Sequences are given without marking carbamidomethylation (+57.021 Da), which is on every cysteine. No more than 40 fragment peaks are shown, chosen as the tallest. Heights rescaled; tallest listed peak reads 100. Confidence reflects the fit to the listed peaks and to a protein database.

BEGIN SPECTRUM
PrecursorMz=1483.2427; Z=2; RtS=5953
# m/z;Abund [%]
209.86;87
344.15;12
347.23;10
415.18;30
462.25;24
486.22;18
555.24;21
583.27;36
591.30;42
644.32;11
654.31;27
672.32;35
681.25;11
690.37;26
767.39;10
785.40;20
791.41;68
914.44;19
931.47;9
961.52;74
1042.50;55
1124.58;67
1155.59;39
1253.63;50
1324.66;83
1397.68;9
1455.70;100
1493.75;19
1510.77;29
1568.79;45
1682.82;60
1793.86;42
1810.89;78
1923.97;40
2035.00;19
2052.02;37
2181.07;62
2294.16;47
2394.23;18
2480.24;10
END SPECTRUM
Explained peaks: 1455.70 -> y13 | 1324.66 -> y12 | 1810.89 -> y16 | 961.52 -> y9 | 791.41 -> y7 | 1124.58 -> y10 | 2181.07 -> y19 | 1682.82 -> y15 | 1042.50 -> b10 | 1253.63 -> y11 | 2294.16 -> y20 | 1568.79 -> y14 | 1793.86 -> y16-NH3 | 591.30 -> y5 | 1923.97 -> y17 | 1155.59 -> b11 | 2052.02 -> y18 | 672.32 -> b7 | 415.18 -> b4 | 1510.77 -> b14 | 654.31 -> b7-H2O | 690.37 -> y6 | 462.25 -> y4 | 555.24 -> b6-H2O | 785.40 -> b8 | 2035.00 -> y18-NH3 | 914.44 -> b9 | 1493.75 -> b14-NH3 | 486.22 -> b5 | 344.15 -> N[+0.9840]EV internal | 644.32 -> a7 | 2480.24 -> y22 | 767.39 -> b8-H2O | 347.23 -> y3 | 1397.68 -> b13
Best candidate: AN[+0.9840]EVASVIEQIQNLMAEYGLTVEDVTK, probable, 95%
Formula: C128H209N31O47S
Mass error: +2.4 ppm
Cleavages seen: 19 of 26
From protein: H-NS histone family protein (PHG180, Q7WXF4)
Protein's organism: Cupriavidus necator
Stretches of unproven order: A1-V4, S6-V7, G19-L20, V25-K27

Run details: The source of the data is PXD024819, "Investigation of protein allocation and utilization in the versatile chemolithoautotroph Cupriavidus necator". Sample source (organism): Cupriavidus necator H16. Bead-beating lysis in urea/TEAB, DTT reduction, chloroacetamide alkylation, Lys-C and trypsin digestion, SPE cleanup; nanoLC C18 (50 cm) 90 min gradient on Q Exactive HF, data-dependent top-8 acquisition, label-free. Conditions of this sample: strain: H16 (DSM 428); genome: GCA_000009285.2; material: whole cells; setting: chemostat steady state; medium: minimal medium, ammonium limitation (fructose carbon source); dilution rate: 0.25 per hour. Proteins were digested with trypsin. MS/MS on Q Exactive HF, fragmentation by HCD.